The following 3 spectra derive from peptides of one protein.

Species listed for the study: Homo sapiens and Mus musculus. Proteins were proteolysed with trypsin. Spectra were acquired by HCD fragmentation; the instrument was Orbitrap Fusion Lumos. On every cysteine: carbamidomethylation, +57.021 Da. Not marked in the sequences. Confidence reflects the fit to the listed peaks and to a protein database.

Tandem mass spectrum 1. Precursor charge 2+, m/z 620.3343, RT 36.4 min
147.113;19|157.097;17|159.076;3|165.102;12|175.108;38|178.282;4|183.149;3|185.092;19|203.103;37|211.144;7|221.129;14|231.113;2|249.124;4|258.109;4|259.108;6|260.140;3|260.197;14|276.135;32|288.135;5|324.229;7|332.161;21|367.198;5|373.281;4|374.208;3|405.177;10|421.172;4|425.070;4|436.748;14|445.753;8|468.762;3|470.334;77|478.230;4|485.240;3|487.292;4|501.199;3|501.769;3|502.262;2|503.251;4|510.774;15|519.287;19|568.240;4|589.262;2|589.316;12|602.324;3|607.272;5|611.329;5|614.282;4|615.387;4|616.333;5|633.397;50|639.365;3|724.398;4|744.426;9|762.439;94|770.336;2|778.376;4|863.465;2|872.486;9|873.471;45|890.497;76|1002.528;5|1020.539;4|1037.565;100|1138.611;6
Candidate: TTFQEYPLIK
Confidence in the match: 99%
Marked peaks:
- y_1, 147.113
- a_2, 175.108
- int(PL-CO), 183.149
- b_2-H2O, 185.092
- b_2, 203.103
- int(PL), 211.144
- int(TF-CO), 221.129
- int(TF-H2O), 231.113
- int(TF), 249.124
- int(QE), 258.109
- y_2, 260.197
- int(FQ), 276.135
- int(PLI), 324.229
- b_3-H2O, 332.161
- y_3, 373.281
- int(YPL), 374.208
- int(FQE), 405.177
- int(QEY), 421.172
- y_7-H2O(2+), 436.748
- y_7(2+), 445.753
- y_4, 470.334
- b_4, 478.230
- int(YPLI), 487.292
- int(EYPL), 503.251
- y_8-NH3(2+), 510.774
- y_8(2+), 519.287
- int(FQEY), 568.240
- b_5-H2O, 589.262
- b_5, 607.272
- precursor-H2O(2+), 611.329
- y_5, 633.397
- y_6-H2O, 744.426
- y_6, 762.439
- b_6, 770.336
- y_7-H2O, 872.486
- y_7-NH3, 873.471
- y_7, 890.497
- y_8-NH3, 1020.539
- y_8, 1037.565
- y_9, 1138.611

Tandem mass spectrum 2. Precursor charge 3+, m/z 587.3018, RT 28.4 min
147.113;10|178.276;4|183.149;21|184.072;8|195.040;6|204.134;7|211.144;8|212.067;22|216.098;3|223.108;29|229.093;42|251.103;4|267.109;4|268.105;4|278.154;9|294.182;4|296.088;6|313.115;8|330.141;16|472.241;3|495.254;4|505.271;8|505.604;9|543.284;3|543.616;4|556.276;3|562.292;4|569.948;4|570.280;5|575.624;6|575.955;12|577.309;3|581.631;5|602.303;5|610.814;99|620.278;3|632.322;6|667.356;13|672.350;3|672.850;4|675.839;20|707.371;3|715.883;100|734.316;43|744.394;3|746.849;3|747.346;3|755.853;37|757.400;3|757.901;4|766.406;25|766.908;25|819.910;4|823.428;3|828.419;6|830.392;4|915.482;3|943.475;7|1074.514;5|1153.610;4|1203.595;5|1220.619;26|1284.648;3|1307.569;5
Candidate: NNTPIPYRNQGNLMK
Confidence in the match: 99%
Marked peaks:
- y_1, 147.113
- int(PI-CO), 183.149
- int(PI), 211.144
- b_2-NH3, 212.067
- int(NT), 216.098
- b_2, 229.093
- y_2, 278.154
- b_3-NH3, 313.115
- b_3, 330.141
- y_8-NH3(2+), 472.241
- precursor-NH3(3+), 581.631
- y_10-NH3(2+), 602.303
- y_10(2+), 610.814
- y_11(2+), 667.356
- y_12-NH3(2+), 707.371
- y_12(2+), 715.883
- y_13-H2O(2+), 757.400
- y_13-NH3(2+), 757.901
- y_13(2+), 766.406
- y_13(2+) 13C, 766.908
- y_14(2+), 823.428
- y_8-NH3, 943.475
- y_10-NH3, 1203.595
- y_10, 1220.619

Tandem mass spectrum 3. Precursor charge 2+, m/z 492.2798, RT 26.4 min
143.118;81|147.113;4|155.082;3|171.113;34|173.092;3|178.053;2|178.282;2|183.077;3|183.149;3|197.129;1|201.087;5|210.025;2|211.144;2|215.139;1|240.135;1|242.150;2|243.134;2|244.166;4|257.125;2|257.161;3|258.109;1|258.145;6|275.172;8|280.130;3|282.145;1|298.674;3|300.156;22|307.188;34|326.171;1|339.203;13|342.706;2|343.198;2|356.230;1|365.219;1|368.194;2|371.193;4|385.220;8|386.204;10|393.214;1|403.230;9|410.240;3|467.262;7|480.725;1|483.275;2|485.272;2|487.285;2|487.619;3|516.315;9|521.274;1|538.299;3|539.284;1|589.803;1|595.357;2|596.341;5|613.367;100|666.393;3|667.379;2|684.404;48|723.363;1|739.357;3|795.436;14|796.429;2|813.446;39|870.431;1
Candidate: GLEAPLQQK
Confidence in the match: 99%
Marked peaks:
- a_2, 143.118
- y_1, 147.113
- b_2, 171.113
- int(EA-CO), 173.092
- int(EA-H2O), 183.077
- int(PL-CO), 183.149
- int(EA), 201.087
- int(PL), 211.144
- int(LE-CO), 215.139
- int(LQ), 242.150
- int(LE), 243.134
- int(QQ), 257.125
- y_2-H2O, 257.161
- y_2-NH3, 258.145
- y_2, 275.172
- b_3-H2O, 282.145
- y_5-NH3(2+), 298.674
- b_3, 300.156
- y_5(2+), 307.188
- int(PLQ), 339.203
- y_6(2+), 342.706
- a_4, 343.198
- b_4, 371.193
- y_3-H2O, 385.220
- y_3-NH3, 386.204
- y_3, 403.230
- int(APLQ), 410.240
- int(PLQQ), 467.262
- precursor-H2O(2+), 483.275
- y_4, 516.315
- y_5-NH3, 596.341
- y_5, 613.367
- y_6-NH3, 667.379
- y_6, 684.404
- y_7-H2O, 795.436
- y_7, 813.446

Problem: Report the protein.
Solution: Meiosis-specific coiled-coil domain-containing protein MEIOC (MEIOC, A2RUB1, Homo sapiens).

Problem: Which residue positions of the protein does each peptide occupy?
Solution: TTFQEYPLIK (258-267), GLEAPLQQK (299-307), NNTPIPYRNQGNLMK (485-499).

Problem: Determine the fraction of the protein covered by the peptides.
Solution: The peptides include 34 of the 952 residues of the protein (4%).